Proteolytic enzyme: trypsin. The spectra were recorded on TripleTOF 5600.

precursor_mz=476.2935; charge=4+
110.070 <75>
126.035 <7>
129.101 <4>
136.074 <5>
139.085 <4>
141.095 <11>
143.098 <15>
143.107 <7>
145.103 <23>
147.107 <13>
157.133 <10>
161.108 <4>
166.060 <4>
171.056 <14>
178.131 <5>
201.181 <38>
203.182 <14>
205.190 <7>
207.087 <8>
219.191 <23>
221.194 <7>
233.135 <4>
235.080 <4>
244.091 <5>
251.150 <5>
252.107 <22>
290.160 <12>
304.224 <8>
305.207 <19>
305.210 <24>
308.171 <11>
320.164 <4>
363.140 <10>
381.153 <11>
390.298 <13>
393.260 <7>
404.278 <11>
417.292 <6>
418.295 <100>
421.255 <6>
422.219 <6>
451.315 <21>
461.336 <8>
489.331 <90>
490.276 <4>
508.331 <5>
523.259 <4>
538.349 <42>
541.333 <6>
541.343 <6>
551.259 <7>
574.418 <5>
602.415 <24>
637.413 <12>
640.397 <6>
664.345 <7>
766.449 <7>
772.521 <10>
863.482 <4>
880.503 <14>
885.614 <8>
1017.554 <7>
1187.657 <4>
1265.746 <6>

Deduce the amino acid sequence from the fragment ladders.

Precursor record: m/z 476.2935 | charge 4+ | neutral mass 1901.145 Da.

y ions in order from the C-terminus, measured from water plus a proton (19.018):
y1 451.315: +432.297 = K(+304.21)
y2 538.349: +87.034 = S
y3 637.413: +99.064 = V
y4 766.449: +129.036 = E
y5 880.503: +114.054 = N
y6 1017.554: +137.051 = H
y8 1187.657: +170.103 = tentatively A + V, or G + L/I, order unknown
Mass difference, last y ion to MH+: 714.50 = an unread stretch

b-ion series, N-terminus onward, starting at 1.007 (a proton):
b1 418.295: +417.288 = L/I with the terminal +304.21
b2 489.331: +71.036 = A
b3 602.415: +113.084 = L/I
b5 772.521: +170.106 = tentatively A + V, or G + L/I, order unknown
b6 885.614: +113.093 = L/I
b(n) 1265.746: +380.132 = an unread stretch
From the final b ion to the full peptide (MH+, water subtracted): 618.40 = tentatively K(+304.21) + W, order unknown

Given the precursor mass, the b ion at 602.415 and the y ion at 1187.657 break bonds that are 113.09 apart: L/I
Given the precursor mass, the b ion at 772.521 and the y ion at 1187.657 break bonds that are 57.02 apart: G

So the match is [+304.2054]-LAILGIHNEVSK[+304.2054], and its mass works out to 1901.156 Da. The masses do not tell L from I, so that choice is not read from the ladders.

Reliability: confident, 99%
Assignments: 451.32: y1 +K[+304.2054] | 538.35: y2 +S | 637.41: y3 +V | 766.45: y4 +E | 880.50: y5 +N | 1017.55: y6 +H | 1187.66: y8 +GI | 418.30: b1 +[+304.2054]-L | 489.33: b2 +A | 602.42: b3 +I | 772.52: b5 +LG | 885.61: b6 +I | 1265.75: b9 +HNE | 863.48: y5-NH3 | 390.30: a1 | 461.34: a2 | 574.42: a3 | 244.09: internal-NE | 251.15: internal-IH | 252.11: internal-HN | 308.17: internal-GIH | 363.14: internal-HNE-H2O | 381.15: internal-HNE | 421.26: internal-LGIH | 110.07: H immonium | 305.21: cleaved tag